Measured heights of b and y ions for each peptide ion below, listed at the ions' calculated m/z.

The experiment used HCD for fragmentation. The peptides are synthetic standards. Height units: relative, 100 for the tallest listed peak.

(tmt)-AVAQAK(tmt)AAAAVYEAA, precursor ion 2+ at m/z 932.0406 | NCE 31
[
161.092	2.0 y2
301.207	9.0 b1
400.276	9.0 b2
453.198	2.0 y4
471.313	6.0 b3
549.855	13.0 b7²⁺
585.374	16.0 b8²⁺
599.371	5.0 b4
620.893	36.0 b9²⁺
656.411	82.0 b10²⁺
670.409	4.0 b5
705.945	100.0 b11²⁺
787.477	48.0 b12²⁺
851.998	92.0 b13²⁺
887.517	47.0 b14²⁺
1027.666	3.0 b6
1098.703	3.0 b7
1169.741	3.0 b8
1193.673	2.0 y10
1240.778	4.0 b9
1264.710	1.0 y11
1311.815	4.0 b10
1410.883	3.0 b11
1463.806	3.0 y13
1562.874	2.0 y14
1573.947	1.0 b12
]

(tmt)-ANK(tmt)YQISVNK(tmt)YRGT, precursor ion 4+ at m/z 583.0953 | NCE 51
[
120.066	9.0 y1
177.087	2.0 y2
301.207	53.0 b1
333.188	11.0 y3
386.758	100.0 b3²⁺
415.250	41.0 b2
468.289	55.0 b4²⁺
496.251	10.0 y4
532.319	61.0 b5²⁺
577.330	4.0 y8²⁺
588.861	8.0 b6²⁺
632.377	8.0 b7²⁺
738.932	3.0 b9²⁺
772.508	2.0 b3
853.509	2.0 y5
935.571	5.0 b4
967.552	5.0 y6
1063.630	4.0 b5
1066.621	3.0 y7
1153.653	8.0 y8
1176.714	2.0 b6
1266.737	4.0 y9
1394.795	2.0 y10
]

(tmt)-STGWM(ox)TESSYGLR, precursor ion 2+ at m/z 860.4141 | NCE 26
[
175.119	100.0 y1
288.203	6.2 y2
317.202	76.3 b1
345.224	13.7 y3
418.250	42.5 b2
475.271	26.2 b3
508.288	10.0 y4
595.320	12.5 y5
661.351	42.5 b4
682.352	96.2 y6
808.386	25.0 b5
811.394	38.7 y7
909.434	11.2 b6
912.442	32.5 y8
1038.476	48.8 b7
1059.478	22.5 y9
1125.508	15.0 b8
1212.540	18.8 b9
1245.557	10.0 y10
1302.578	21.3 y11
1375.604	20.0 b10
1403.626	26.2 y12
1432.625	15.0 b11
1545.709	26.2 b12
]

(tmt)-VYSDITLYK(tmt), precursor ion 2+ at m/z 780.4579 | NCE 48
[
329.239	74.0 b1
376.276	37.0 y1
491.295	2.0 y6²⁺
492.302	22.0 b2
539.339	29.0 y2
579.334	11.0 b3
652.423	11.0 y3
694.361	100.0 b4
753.471	7.0 y4
807.445	13.0 b5
866.555	2.0 y5
908.493	7.0 b6
]

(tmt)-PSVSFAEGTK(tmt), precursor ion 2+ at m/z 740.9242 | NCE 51
[
327.223	5.0 b1
376.276	39.0 y1
414.255	100.0 b2
477.323	6.0 y2
513.323	31.0 b3
534.345	14.0 y3
600.355	43.0 b4
663.387	5.0 y4
734.425	6.0 y5
747.424	13.0 b5
818.461	6.0 b6
]

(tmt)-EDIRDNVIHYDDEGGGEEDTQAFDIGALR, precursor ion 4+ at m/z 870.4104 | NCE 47
[
175.119	62.0 y1
288.203	11.0 y2
359.213	15.0 b1
372.216	4.0 b4²⁺
416.262	34.0 y4
429.730	13.0 b5²⁺
441.240	2.0 b9³⁺
474.240	100.0 b2
486.751	34.0 b6²⁺
529.346	98.0 y5
533.937	6.0 b11³⁺
536.285	41.0 b7²⁺
572.279	7.0 b12³⁺
587.324	9.0 b3
592.827	44.0 b8²⁺
644.373	23.0 y6
661.357	34.0 b9²⁺
742.888	3.0 b10²⁺
791.441	21.0 y7
800.402	12.0 b11²⁺
857.915	12.0 b12²⁺
862.478	20.0 y8
972.495	8.0 b6
990.537	4.0 y9
1071.563	9.0 b7
1091.584	4.0 y10
1184.647	9.0 b8
]

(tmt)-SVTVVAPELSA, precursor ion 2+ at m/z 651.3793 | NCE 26
[
177.087	8.0 y2
290.171	5.0 y3
516.266	25.0 y5
587.304	7.0 y6
616.387	11.0 b4
715.455	32.0 b5
786.492	100.0 b6
1012.588	33.0 b8
1125.672	7.0 b9
]

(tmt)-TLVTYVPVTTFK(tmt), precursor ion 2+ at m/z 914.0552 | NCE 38
[
331.218	81.0 b1
376.276	55.0 y1
444.302	100.0 b2
523.344	33.0 y2
543.370	76.0 b3
624.392	27.0 y3
644.418	70.0 b4
692.408	3.0 y10²⁺
725.440	31.0 y4
807.481	58.0 b5
824.508	5.0 y5
906.550	45.0 b6
921.561	93.0 y6
1003.603	1.0 b7
1020.629	13.0 y7
1102.671	2.0 b8
1183.692	6.0 y8
1284.740	9.0 y9
1383.808	3.0 y10
]

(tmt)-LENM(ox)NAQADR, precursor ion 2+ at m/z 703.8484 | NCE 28
[
175.119	100.0 y1
343.254	33.0 b1
361.183	5.0 y3
472.297	34.0 b2
560.279	7.0 y5
586.340	11.0 b3
674.322	10.0 y6
733.375	9.0 b4
847.418	8.0 b5
918.455	11.0 b6
935.400	16.0 y8
1046.514	13.0 b7
1064.443	17.0 y9
1232.578	51.0 b9
]